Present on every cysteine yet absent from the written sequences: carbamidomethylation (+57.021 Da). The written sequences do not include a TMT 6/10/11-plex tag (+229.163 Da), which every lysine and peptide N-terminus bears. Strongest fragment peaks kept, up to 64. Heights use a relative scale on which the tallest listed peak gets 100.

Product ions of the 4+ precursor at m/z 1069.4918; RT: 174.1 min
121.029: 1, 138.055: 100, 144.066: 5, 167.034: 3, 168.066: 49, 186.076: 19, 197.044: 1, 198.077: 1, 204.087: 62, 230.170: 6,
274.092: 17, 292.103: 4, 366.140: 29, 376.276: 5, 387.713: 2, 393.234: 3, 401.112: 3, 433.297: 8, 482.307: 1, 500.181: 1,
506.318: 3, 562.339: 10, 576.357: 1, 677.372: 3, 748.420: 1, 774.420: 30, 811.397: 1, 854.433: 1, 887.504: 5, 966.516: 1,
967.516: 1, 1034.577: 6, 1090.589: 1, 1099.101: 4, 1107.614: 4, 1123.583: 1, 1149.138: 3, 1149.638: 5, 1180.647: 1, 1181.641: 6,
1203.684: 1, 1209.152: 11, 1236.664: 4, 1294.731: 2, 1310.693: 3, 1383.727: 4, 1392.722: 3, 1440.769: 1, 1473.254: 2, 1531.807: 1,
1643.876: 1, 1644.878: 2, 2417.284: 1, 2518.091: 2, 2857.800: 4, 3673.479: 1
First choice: YLGNATAIFFLPDEGK plus an N-glycan near 2061 Da; its composition is open (confidence 0.90)
Ion assignments: 138.055 HexNAc fragment, 144.066 HexNAc fragment, 168.066 HexNAc-2H2O, 186.076 HexNAc-H2O, 204.087 HexNAc, 230.170 whole tag, 366.140 HexHexNAc, 376.276 y1, 387.713 y5^2+, 393.234 b1, 433.297 y2, 506.318 b2, 562.339 y3, 748.420 b5, 774.420 y5, 887.504 y6, 1034.577 y7, 1107.614 Y0^2+, 1180.647 b9, 1181.641 y8, 1209.152 Y1^2+, 1294.731 y9, 1310.693 b10-NH3, 1383.727 Y2+Fuc^2+, 2417.284 Y1

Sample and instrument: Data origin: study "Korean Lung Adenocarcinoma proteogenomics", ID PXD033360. Sample species: Homo sapiens. Conditions of this sample: material: lung tissue; clinical group: never-smoker lung adenocarcinoma without EGFR or ALK alteration; extract: tryptic peptides, high-pH reversed-phase fraction, global proteome; fraction: 3. The digestion used trypsin. Recorded with HCD fragmentation (instrument: Q Exactive).